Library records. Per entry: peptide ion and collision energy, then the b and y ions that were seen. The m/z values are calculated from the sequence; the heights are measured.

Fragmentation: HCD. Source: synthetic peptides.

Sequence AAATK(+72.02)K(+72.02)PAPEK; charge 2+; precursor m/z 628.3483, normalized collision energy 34
[143.0815,34] (b2)
[147.1128,21] (y1)
[214.1186,15] (b3)
[258.1448,9] (b5²⁺)
[276.1554,5] (y2)
[315.1663,7] (b4)
[373.2082,83] (y3)
[444.2453,15] (y4)
[471.2687,9] (y7²⁺)
[515.2824,2] (b5)
[521.7926,15] (y8²⁺)
[541.2980,100] (y5)
[557.3112,2] (y9²⁺)
[715.3985,4] (b6)
[741.4141,59] (y6)
[941.5302,28] (y7)
[1042.5779,32] (y8)
[1113.6150,25] (y9)
[1184.6521,2] (y10)

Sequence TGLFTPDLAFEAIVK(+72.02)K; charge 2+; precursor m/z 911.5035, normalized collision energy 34
[147.1128,24] (y1)
[159.0764,25] (b2)
[272.1605,100] (b3)
[347.2289,50] (y2)
[419.2289,15] (b4)
[446.2973,27] (y3)
[520.2766,9] (b5)
[559.3813,16] (y4)
[630.4185,23] (y5)
[651.8688,7] (y11²⁺)
[759.4611,16] (y6)
[906.5295,29] (y7)
[977.5666,21] (y8)
[1090.6506,18] (y9)
[1205.6776,10] (y10)
[1302.7303,95] (y11)
[1403.7781,18] (y12)
[1550.8464,5] (y13)

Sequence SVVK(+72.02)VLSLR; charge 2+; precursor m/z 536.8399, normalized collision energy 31
[175.1190,51] (y1)
[187.1077,88] (b2)
[286.1761,15] (b3)
[288.2030,9] (y2)
[375.2350,34] (y3)
[394.2554,13] (y6²⁺)
[443.7896,30] (y7²⁺)
[486.2922,16] (b4)
[488.3191,47] (y4)
[585.3607,3] (b5)
[587.3875,100] (y5)
[698.4447,1] (b6)
[787.5036,86] (y6)
[886.5720,87] (y7)

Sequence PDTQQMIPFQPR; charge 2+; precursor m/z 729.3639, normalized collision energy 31
[175.1190,52] (y1)
[213.0870,26] (b2)
[272.1717,18] (y2)
[314.1347,15] (b3)
[442.1932,15] (b4)
[508.7709,3] (y8²⁺)
[547.2987,3] (y4)
[570.2518,11] (b5)
[623.3240,1] (y10²⁺)
[644.3515,100] (y5)
[701.2923,20] (b6)
[757.4355,19] (y6)
[814.3763,3] (b7)
[888.4760,27] (y7)
[1016.5346,16] (y8)
[1144.5931,10] (y9)
[1186.5562,1] (b10)
[1245.6409,6] (y10)
[1360.6678,4] (y11)

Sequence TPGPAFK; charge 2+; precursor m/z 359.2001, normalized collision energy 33
[147.1128,77] (y1)
[199.1077,20] (b2)
[231.6392,11] (y4²⁺)
[294.1812,45] (y2)
[308.6763,73] (y6²⁺)
[365.2183,18] (y3)
[462.2711,46] (y4)
[519.2925,100] (y5)
[616.3453,30] (y6)

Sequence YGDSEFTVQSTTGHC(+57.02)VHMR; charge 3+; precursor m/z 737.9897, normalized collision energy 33
[175.1190,41] (y1)
[221.0921,48] (b2)
[306.1594,24] (y2)
[336.1190,56] (b3)
[420.1918,11] (y6²⁺)
[423.1510,11] (b4)
[443.2184,38] (y3)
[448.7025,4] (y7²⁺)
[499.2264,5] (y8²⁺)
[542.2867,19] (y4)
[549.7502,9] (y9²⁺)
[552.1936,6] (b5)
[593.2662,34] (y10²⁺)
[657.2955,24] (y11²⁺)
[699.2620,3] (b6)
[702.3174,42] (y5)
[706.8297,42] (y12²⁺)
[757.3536,55] (y13²⁺)
[830.8878,55] (y14²⁺)
[839.3763,30] (y6)
[895.4091,28] (y15²⁺)
[896.3978,59] (y7)
[938.9250,21] (y16²⁺)
[996.4385,13] (y17²⁺)
[997.4455,59] (y8)
[1024.9493,28] (y18²⁺)
[1098.4932,46] (y9)
[1185.5251,100] (y10)
[1313.5837,76] (y11)
[1316.5641,4] (b12)
[1412.6522,25] (y12)
[1513.6998,10] (y13)

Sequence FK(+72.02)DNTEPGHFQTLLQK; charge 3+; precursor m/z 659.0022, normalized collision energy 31
[147.1128,100] (y1)
[275.1714,29] (y2)
[348.1918,72] (b2)
[388.2554,15] (y3)
[439.2607,3] (y7²⁺)
[463.2187,27] (b3)
[501.3395,9] (y4)
[507.7902,11] (y8²⁺)
[549.7462,4] (b9²⁺)
[577.2617,8] (b4)
[584.8273,73] (y10²⁺)
[602.3872,16] (y5)
[623.2804,6] (b10²⁺)
[678.3093,10] (b5)
[699.8724,2] (y12²⁺)
[730.4457,19] (y6)
[737.8335,6] (b12²⁺)
[756.8939,23] (y13²⁺)
[794.3755,7] (b13²⁺)
[807.3519,12] (b6)
[814.4073,65] (y14²⁺)
[877.5142,47] (y7)
[904.4047,2] (b7)
[914.4654,17] (y15²⁺)
[1014.5731,6] (y8)
[1071.5946,7] (y9)
[1098.4851,4] (b9)
[1168.6473,68] (y10)